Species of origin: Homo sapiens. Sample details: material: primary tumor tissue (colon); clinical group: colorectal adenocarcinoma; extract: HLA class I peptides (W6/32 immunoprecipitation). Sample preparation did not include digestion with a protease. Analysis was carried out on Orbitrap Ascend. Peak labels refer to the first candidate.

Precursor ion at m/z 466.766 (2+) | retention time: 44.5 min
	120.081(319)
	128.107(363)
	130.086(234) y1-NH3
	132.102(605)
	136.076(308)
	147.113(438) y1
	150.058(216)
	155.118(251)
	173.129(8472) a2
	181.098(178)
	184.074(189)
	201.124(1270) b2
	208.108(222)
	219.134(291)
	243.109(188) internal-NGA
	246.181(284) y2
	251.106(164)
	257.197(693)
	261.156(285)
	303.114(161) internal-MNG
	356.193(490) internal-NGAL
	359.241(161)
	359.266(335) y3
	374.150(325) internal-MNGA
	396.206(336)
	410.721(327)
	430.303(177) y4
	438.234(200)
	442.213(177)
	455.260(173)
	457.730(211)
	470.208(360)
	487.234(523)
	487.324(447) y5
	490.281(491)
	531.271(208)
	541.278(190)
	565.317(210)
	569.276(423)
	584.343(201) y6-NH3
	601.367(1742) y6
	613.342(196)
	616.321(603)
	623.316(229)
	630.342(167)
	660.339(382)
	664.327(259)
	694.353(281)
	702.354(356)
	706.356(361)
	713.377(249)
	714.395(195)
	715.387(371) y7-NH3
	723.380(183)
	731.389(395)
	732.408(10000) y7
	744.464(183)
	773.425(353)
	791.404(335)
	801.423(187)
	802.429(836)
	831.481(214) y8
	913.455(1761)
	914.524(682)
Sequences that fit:
* TVMNGALVK	0.99
Mods: none; Elemental formula: C40H73N11O12S; Monoisotopic mass: 931.5161 Da; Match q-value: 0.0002; Species: Homo sapiens; Measured neutral mass: 931.517 Da; Residues the ladder does not order: none